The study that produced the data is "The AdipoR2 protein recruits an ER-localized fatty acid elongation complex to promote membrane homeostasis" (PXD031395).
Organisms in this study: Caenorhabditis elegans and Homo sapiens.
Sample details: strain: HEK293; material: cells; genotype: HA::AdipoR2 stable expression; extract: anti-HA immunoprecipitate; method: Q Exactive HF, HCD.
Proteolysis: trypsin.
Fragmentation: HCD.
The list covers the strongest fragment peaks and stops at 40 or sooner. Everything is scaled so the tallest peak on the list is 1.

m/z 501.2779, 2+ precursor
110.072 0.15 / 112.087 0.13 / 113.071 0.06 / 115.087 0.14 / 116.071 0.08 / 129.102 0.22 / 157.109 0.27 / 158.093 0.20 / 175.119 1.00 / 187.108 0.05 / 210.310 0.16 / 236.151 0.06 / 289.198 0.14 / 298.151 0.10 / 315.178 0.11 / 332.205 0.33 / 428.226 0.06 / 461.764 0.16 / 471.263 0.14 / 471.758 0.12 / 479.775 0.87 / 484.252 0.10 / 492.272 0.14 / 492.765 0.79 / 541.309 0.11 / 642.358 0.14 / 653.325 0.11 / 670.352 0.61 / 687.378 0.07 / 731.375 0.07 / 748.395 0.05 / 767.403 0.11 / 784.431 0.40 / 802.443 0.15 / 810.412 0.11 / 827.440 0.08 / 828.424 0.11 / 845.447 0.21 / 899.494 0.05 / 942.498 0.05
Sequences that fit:
1. RPSSLER(+0.98)R (90%)
Molecular formula: C40H72N16O14
Mass error: -0.1 ppm
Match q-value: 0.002
Protein match: Filaggrin (FLG, P20930)
Measured neutral mass: 1000.541 Da
Residues whose order the peaks leave open: none
Matched peaks: 112.087 [imm(R-NH3)]; 157.109 [y1-H2O]; 158.093 [y1-NH3]; 175.119 [y1]; 236.151 [b2-H2O]; 315.178 [y2-NH3]; 332.205 [y2]; 428.226 [b4]; 492.272 [p-H2O(2+)]; 492.765 [p-NH3(2+)]; 541.309 [b5]; 642.358 [a6]; 653.325 [b6-NH3]; 670.352 [b6]; 731.375 [y6-NH3]; 748.395 [y6]; 810.412 [b7-NH3]; 827.440 [b7]; 828.424 [y7-NH3]; 845.447 [y7]